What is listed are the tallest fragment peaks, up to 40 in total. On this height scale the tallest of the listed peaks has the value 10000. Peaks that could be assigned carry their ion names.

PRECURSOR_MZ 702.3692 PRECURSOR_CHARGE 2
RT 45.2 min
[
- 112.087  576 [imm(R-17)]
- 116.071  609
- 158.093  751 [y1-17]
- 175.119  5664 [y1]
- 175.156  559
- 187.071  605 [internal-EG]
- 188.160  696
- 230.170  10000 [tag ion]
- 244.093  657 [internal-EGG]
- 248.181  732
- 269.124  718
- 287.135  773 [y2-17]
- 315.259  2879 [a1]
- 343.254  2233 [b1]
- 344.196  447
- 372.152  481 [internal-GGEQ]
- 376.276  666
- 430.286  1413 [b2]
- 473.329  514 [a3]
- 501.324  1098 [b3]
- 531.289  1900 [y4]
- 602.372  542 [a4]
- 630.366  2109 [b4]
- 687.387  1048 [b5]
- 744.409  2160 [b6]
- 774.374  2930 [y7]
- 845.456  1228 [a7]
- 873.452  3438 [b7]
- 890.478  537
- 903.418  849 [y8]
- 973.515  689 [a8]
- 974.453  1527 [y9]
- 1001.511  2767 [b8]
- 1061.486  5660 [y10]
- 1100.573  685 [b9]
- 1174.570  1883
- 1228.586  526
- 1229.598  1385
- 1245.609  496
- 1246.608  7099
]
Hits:
1. [+229.1629]-ISAEGGEQVER (firm)
Modifications: a TMT 6/10/11-plex tag on the N-terminus
Elemental formula: C55[13C]4H99N16[15N]O22
Precursor mass error: -1.2 ppm
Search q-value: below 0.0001
Protein match: Apolipoprotein L2 (APOL2, Q9BQE5)
Protein positions: 249-259
Measured neutral mass: 1402.724 Da

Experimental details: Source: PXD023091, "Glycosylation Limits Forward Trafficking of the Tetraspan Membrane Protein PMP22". The sample originates from Homo sapiens. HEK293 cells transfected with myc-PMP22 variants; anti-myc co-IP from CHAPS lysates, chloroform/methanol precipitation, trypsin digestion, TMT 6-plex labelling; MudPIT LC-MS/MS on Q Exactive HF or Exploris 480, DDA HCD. The sample: strain: HEK293; material: cell lysate; treatment: anti-myc co-immunoprecipitation (PMP22 bait); extract: anti-myc immunoprecipitate; method: TMT 6-plex, MudPIT LC-MS/MS. Enzyme used for proteolysis: trypsin. Dissociation method: HCD.